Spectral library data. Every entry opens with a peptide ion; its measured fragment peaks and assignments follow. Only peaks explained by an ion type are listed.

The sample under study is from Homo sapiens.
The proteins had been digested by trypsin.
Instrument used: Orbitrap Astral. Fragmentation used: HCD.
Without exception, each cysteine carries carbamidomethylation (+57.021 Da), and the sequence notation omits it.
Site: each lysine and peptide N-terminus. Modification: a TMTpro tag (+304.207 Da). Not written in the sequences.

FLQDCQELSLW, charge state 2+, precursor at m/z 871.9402
565.366 → 100 [b2]
808.449 → 83 [b4]
693.422 → 81 [b3]
452.281 → 64 [b1]
205.097 → 39 [y1]
968.476 → 28 [b5]
1096.544 → 27 [b6]
1225.587 → 23 [b7]
258.107 → 19 [QE internal]
940.482 → 17 [a5]
173.128 → 16 [LS-CO internal]
289.096 → 15 [CQ internal]
318.180 → 15 [y2]
276.064 → 14 [DC internal]
244.091 → 14 [QD internal]
1407.697 → 13 [b9-H2O]
424.288 → 12 [a1]
159.091 → 9 [Imm-W]
201.123 → 9 [LS internal]
1068.547 → 8 [a6]
1338.662 → 8 [b8]
183.113 → 7 [LS-H2O internal]
Conf.: 0.99